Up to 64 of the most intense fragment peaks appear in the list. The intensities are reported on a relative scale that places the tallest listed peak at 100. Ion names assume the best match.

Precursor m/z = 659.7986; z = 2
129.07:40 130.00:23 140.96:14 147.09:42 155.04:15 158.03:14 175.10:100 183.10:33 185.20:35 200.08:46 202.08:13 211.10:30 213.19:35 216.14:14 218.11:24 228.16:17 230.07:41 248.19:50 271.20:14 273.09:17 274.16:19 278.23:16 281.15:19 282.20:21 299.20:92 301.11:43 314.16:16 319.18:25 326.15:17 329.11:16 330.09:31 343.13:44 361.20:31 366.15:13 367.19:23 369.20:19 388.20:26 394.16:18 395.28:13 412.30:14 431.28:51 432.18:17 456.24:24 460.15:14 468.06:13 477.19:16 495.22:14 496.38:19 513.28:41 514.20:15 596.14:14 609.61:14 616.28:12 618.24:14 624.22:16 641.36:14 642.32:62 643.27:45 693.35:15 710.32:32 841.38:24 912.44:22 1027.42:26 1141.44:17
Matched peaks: 147.09 y1; 218.11 y2; 319.18 y3; 456.24 y4; 513.28 y5; 228.16 b2; 343.13 b3; 129.07 y1-H2O; 495.22 y5-H2O; 211.10 b2-NH3; 326.15 b3-NH3; 200.08 a2; 514.20 y5 M+1
Call: INDAM[+15.9949]NMGHTAK
Estimated confidence: medium
Other contenders: INDAMNM[+15.9949]GHTAK [very low]

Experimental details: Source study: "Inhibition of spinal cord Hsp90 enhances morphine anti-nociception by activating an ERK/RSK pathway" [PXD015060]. The material is from Mus musculus. Spinal cord lysates (100 µg) separated by 10% SDS-PAGE, Coomassie stained, each lane cut into six slices, in-gel trypsin digestion, C18 desalting; LC-MS/MS on Orbitrap Fusion Lumos. Experimental condition: material: spinal cord lysate; extract: SDS-PAGE gel slice, in-gel trypsin digest. Instrument | Orbitrap Fusion Lumos. Fragment masses are of low resolution, good to about 0.5 m/z.